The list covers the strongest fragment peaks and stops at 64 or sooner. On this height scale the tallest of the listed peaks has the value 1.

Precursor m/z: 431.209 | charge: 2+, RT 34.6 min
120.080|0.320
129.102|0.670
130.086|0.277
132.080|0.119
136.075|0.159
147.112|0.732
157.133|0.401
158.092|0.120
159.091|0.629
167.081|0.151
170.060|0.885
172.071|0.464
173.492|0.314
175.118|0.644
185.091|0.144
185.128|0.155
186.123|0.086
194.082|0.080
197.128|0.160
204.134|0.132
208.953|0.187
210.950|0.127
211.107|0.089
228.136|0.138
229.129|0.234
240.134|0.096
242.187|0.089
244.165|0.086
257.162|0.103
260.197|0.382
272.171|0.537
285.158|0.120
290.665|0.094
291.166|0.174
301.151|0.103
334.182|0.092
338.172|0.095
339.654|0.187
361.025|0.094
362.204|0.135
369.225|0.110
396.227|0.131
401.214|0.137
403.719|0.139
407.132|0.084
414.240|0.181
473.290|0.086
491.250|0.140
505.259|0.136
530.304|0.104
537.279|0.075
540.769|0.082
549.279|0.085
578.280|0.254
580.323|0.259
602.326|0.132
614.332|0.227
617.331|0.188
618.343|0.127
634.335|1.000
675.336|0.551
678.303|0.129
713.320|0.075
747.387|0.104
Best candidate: WPSEASGK
Assignment confidence: 99%
Theoretical neutral mass: 860.4028 Da
Backbone bonds with an ion: 7 of 7
Protein's organism: Mus musculus
Precursor neutral mass: 860.403 Da
Matched peaks:
m/z 129.102: y1-H2O
m/z 130.086: y1-NH3
m/z 147.112: y1
m/z 159.091: immonium W
m/z 186.123: y2-H2O
m/z 204.134: y2
m/z 291.166: y3
m/z 338.172: y7 2+
m/z 362.204: y4
m/z 491.250: y5
m/z 578.280: y6
m/z 675.336: y7

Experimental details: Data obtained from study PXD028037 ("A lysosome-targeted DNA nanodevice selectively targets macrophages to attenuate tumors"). This one is from Mus musculus. Proteolysis was carried out with trypsin. Instrument used: Orbitrap Fusion Lumos. Fragmentation used: HCD.